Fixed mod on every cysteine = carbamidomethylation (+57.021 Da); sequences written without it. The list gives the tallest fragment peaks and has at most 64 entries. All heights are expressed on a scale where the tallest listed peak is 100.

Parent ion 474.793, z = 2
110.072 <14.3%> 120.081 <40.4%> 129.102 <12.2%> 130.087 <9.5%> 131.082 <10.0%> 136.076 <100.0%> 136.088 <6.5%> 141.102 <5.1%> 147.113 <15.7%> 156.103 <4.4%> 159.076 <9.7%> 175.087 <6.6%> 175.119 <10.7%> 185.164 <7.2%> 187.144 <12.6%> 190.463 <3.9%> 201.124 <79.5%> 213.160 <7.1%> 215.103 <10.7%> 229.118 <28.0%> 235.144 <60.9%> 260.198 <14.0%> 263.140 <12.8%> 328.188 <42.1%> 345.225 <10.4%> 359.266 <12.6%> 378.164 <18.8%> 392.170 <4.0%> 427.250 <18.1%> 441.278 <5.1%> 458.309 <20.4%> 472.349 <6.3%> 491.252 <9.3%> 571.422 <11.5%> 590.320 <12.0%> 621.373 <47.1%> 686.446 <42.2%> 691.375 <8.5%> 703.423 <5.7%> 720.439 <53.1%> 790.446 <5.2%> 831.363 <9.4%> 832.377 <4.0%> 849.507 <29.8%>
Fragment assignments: 147.113 = y1+ +K, 260.198 = y2+ +L, 359.266 = y3+ +V, 472.349 = y4+ +L, 571.422 = y5+ +V, 686.446 = y6+ +D, 849.507 = y7+ +Y, 263.140 = b2+ +VY, 378.164 = b3+ +D, 590.320 = b5+ +VL, 129.102 = y1-H2O+, 130.087 = y1-NH3+, 235.144 = a2+, 185.164 = int. VL-CO, 213.160 = int. VL, 215.103 = int. DV, 328.188 = int. DVL, 491.252 = int. YDVL, 136.076 = immonium Y
Proposed peptide: VYDVLVLK (high)
Intensity explained: 51% | Protein: Lymphocyte antigen 6 complex locus protein G6f (LY6G6F, Q5SQ64) | Location: 120-127 | Protein's organism: Homo sapiens | Neutral mass: 947.571 Da

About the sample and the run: The sample was sourced from Homo sapiens. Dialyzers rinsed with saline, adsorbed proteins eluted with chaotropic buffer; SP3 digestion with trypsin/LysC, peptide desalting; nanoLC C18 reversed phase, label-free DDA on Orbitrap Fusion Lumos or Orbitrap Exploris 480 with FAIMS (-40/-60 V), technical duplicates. The sample was digested using trypsin. Peptide fragmentation: HCD.